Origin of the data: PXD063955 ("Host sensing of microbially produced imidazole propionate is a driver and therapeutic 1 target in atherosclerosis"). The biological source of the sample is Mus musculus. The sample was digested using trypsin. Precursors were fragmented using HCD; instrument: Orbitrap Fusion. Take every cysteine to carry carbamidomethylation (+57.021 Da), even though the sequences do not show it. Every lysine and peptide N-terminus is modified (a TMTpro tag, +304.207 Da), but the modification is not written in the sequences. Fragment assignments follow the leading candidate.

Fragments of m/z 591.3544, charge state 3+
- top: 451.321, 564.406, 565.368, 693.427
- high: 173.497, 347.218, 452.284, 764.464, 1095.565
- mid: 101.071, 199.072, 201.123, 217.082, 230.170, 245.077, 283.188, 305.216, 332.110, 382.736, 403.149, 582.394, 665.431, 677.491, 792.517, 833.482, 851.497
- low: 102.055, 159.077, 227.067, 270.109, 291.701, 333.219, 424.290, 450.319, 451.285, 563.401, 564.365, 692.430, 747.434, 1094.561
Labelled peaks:
y1	451.321
y2	564.406
b3	693.427
b2	565.368
b7	1095.565
b1	452.284
b4	764.464
int(SED)	332.110
int(SE)	217.082
b5	851.497
y3	677.491
tag ion	305.216
y4	792.517
imm. Q	101.071
b5-H2O	833.482
int(ED)	245.077
int(SE-H2O)	199.072
int(ASED)	403.149
a3	665.431
int(ED-H2O)	227.067
imm. E	102.055
a1	424.290
int(AS)	159.077
b4-NH3	747.434
Leading candidate: FLQASEDLLK (0.99)
Bond coverage: 9 of 9 | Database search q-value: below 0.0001 | Neutral mass: 1771.041 Da | Stretches of unproven order: none